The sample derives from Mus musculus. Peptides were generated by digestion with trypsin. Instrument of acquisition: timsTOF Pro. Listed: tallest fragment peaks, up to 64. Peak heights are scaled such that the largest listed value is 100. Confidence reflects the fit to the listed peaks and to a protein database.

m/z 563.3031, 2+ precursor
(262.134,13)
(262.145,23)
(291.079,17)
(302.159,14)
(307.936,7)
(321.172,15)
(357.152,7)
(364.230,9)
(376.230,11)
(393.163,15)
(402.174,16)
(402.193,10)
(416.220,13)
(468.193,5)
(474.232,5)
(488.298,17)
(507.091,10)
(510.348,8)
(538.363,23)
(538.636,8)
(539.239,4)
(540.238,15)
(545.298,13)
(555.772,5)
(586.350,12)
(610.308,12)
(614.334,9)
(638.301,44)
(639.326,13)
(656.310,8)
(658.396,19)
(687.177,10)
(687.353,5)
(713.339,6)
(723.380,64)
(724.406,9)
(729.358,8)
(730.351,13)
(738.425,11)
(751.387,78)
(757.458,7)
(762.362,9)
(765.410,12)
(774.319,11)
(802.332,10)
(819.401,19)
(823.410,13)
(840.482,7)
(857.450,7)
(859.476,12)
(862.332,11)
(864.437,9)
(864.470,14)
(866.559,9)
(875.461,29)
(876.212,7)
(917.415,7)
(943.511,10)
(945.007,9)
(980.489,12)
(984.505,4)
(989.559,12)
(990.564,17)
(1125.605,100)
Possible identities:
1. HIC(cam)GAVLIDK (confidence 98%)
Mods: carbamidomethylation on C3; Calculated monoisotopic mass: 1124.6012 Da; Intensity explained: 37%; Bonds covered: 6 of 9; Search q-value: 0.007; Observed mass: 1124.592 Da; Order not shown by the fragments: H1-I2, C3-G4, D9-K10
Interpreted peaks:
- parent, 1125.605
- b7, 751.387
- b6, 638.301
- y8, 875.461
- y6, 658.396
- y4, 488.298
- b3-H2O, 393.163
- b8, 864.470
- y2, 262.134
- a6, 610.308
- y8-H2O, 857.450
- b4, 468.193
- b5, 539.239